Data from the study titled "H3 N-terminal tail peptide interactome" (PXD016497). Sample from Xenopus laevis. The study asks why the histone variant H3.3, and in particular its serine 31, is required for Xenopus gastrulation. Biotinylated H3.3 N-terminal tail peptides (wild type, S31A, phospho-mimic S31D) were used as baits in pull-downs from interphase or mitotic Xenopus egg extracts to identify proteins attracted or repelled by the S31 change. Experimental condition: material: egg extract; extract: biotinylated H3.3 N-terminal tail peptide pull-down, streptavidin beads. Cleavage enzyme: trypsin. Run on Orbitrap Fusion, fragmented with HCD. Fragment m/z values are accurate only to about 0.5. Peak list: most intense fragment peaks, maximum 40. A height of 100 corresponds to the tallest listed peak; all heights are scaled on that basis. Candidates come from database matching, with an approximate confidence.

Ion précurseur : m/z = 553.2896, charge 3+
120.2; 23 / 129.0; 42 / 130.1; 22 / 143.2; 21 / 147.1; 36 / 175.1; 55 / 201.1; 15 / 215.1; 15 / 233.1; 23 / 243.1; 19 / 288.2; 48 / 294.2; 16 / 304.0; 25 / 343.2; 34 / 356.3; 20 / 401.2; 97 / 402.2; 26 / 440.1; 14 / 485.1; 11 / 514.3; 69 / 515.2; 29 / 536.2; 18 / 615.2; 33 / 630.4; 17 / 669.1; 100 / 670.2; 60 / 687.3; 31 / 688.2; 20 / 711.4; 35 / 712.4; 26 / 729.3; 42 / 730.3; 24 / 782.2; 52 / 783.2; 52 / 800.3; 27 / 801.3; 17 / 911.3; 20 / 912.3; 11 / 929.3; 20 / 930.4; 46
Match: EFAHSDLENTLILR, confident
PTMs: none | Elemental formula: C73H116N20O24 | Calculated mass: 1656.8471 Da | Intensity explained: 57% | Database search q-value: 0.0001 | From protein: Transferrin receptor protein 1 (tfrc.L, A0A1L8G9X7) | Species: Xenopus laevis | Order taken from the database: E1-H4, S5-D6
Fragment matches:
669.1	b(6)-H2O
401.2	y(3)
514.3	y(4)
175.1	y(1)
782.2	b(7)-H2O
288.2	y(2)
729.3	y(6)
615.2	y(5)
687.3	b(6)
515.2	y(4) M+1
800.3	b(7)
402.2	y(3) M+1
730.3	y(6) M+1
929.3	b(8)
911.3	b(8)-H2O
243.1	b(4)++
801.3	b(7) M+1
201.1	y(3)++
485.1	b(4)
912.3	b(8)-H2O M+1